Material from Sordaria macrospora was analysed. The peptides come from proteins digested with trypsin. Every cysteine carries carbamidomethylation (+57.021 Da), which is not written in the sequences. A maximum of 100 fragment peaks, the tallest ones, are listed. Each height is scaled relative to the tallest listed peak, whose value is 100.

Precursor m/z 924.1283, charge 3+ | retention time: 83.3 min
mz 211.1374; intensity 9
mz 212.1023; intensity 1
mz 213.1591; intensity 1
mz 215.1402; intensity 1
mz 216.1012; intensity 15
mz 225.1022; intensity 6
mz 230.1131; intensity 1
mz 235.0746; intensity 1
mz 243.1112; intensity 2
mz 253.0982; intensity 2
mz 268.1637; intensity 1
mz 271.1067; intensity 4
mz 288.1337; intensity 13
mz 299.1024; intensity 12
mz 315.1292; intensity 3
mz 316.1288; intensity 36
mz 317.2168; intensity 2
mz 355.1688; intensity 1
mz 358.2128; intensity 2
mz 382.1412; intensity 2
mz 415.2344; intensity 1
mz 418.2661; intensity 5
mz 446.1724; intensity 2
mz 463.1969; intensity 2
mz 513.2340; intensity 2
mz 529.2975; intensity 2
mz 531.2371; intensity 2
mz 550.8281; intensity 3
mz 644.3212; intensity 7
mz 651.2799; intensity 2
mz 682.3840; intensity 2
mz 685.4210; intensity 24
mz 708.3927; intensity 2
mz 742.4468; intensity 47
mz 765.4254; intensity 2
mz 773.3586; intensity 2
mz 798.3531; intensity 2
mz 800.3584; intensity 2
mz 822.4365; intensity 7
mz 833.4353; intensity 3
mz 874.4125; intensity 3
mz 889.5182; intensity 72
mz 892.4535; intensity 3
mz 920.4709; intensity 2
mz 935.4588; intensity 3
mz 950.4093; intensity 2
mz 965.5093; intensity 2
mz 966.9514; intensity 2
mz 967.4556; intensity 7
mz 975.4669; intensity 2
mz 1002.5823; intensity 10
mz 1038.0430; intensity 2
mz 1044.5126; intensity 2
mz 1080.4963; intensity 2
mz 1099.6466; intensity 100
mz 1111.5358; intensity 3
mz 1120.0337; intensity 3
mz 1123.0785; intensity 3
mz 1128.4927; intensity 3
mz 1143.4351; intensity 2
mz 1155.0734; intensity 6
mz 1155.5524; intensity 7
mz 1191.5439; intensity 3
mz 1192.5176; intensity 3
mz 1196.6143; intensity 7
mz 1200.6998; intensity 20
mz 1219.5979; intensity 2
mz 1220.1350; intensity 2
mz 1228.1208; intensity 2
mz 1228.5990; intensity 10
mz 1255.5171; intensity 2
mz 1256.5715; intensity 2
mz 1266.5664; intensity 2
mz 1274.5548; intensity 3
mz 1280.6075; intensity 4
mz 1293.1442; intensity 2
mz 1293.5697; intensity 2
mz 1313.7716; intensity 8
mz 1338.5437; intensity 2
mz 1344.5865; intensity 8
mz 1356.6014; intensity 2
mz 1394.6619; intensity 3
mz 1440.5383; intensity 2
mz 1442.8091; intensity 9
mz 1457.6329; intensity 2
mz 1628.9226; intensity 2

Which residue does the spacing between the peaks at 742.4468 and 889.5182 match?
With a residue mass of 147.0684, phenylalanine (F) matches the gap of 147.0714.

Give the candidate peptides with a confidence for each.
WEFSM[+15.9949]TTEDGKELTPIFGPGLTGLK
Certainty: secure

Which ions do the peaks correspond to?
317.2168 (y3 +GLK) | 418.2661 (y4 +T) | 685.4210 (y7 +PGL) | 742.4468 (y8 +G) | 889.5182 (y9 +F) | 1002.5823 (y10 +I) | 1099.6466 (y11 +P) | 1200.6998 (y12 +T) | 1313.7716 (y13 +L) | 1442.8091 (y14 +E) | 1228.1208 (y23^2+) | 316.1288 (b2 +WE) | 463.1969 (b3 +F) | 1143.4351 (b9) | 1219.5979 (y23-NH3^2+) | 1440.5383 (b12-NH3) | 288.1337 (a2) | 212.1023 (int(GPG)) | 215.1402 (int(LT)) | 235.0746 (int(SM[+15.9949])) | 268.1637 (int(PGL)) | 358.2128 (int(PIF)) | 382.1412 (int(FSM[+15.9949])) | 415.2344 (int(PIFG))

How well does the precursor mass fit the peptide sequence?
From the calculated m/z, 924.1263, an error of +2.1 ppm follows.

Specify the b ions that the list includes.
b2, b3 and b9.